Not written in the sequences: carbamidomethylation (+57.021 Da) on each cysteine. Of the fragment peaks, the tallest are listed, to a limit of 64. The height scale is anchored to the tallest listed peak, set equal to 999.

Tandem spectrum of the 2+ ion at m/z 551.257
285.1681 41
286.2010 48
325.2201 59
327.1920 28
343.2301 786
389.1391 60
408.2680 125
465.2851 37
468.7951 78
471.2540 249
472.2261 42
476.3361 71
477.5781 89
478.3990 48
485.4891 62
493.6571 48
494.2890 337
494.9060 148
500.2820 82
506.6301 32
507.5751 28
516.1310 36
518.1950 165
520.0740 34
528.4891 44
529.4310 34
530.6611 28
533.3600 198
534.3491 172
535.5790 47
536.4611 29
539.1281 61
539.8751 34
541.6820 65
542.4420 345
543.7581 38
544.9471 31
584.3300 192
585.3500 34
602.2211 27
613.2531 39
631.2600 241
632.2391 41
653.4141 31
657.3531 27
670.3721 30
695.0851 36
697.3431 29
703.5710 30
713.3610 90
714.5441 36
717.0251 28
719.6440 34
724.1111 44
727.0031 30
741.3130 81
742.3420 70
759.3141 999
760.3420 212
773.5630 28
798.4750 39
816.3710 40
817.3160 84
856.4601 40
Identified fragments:
  759.3141 b7
  471.2540 y5
  631.2600 b6
  584.3300 y6
  713.3610 y7
  741.3130 b7-H2O
  389.1391 b4
  613.2531 b6-H2O
Candidate: SDGEELQGPGL, probability 0.60

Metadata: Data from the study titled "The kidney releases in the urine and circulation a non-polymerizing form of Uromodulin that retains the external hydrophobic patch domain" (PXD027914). Sample from Homo sapiens. Experimental condition: method: Orbitrap Fusion Lumos, chymotrypsin digest, CID. enzyme=chymotrypsin. These are CID spectra.